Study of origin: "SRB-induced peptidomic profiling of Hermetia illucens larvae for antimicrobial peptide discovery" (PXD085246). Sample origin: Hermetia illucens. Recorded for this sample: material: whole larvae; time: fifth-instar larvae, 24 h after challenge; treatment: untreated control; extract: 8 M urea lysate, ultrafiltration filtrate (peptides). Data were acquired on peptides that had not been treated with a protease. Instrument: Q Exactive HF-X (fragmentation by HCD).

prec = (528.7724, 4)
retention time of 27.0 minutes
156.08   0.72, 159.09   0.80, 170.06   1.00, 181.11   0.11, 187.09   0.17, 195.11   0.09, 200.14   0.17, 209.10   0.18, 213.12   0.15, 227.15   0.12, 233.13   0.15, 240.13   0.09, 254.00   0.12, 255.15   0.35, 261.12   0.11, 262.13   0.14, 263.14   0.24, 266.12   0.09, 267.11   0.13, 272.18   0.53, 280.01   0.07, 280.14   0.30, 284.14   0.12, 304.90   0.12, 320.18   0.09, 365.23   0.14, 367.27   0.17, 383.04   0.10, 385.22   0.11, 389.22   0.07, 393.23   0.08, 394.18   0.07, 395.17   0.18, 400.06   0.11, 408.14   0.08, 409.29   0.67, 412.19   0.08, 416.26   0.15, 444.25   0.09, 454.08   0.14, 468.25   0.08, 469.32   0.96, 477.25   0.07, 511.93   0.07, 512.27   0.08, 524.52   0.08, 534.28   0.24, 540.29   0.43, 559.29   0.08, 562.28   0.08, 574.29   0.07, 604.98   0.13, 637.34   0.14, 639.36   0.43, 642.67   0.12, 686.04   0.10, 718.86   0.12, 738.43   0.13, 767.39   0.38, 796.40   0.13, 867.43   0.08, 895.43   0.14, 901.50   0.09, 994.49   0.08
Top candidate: WIAAHPYKDEYVVKQQH [0.99]
Chemical formula: C99H142N26O26 | Calculated monoisotopic mass: 2111.0589 Da | Cleavages seen: 12 of 16 | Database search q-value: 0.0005 | Taxon: Hermetia illucens | Order not fixed by the main ion series: A3-H5, K8-E10
Identified fragments: 156.08 [y1] | 284.14 [y2] | 412.19 [y3] | 540.29 [y4] | 639.36 [y5] | 320.18 [y5^2] | 738.43 [y6] | 901.50 [y7] | 637.34 [y10^2] | 718.86 [y11^2] | 767.39 [y12^2] | 511.93 [y12^3] | 604.98 [y15^3] | 642.67 [y16^3] | 266.12 [y2-H2O] | 267.11 [y2-NH3] | 394.18 [y3-H2O] | 395.17 [y3-NH3] | 262.13 [y4-NH3^2] | 272.18 [a2] | 524.52 [prec-NH3^4] | 280.14 [int AAH] | 385.22 [int KQQ] | 389.22 [int PYK] | 393.23 [int IAAH] | 408.14 [int DEY] | 159.09 [imm W] | 512.27 [y12^3 13C]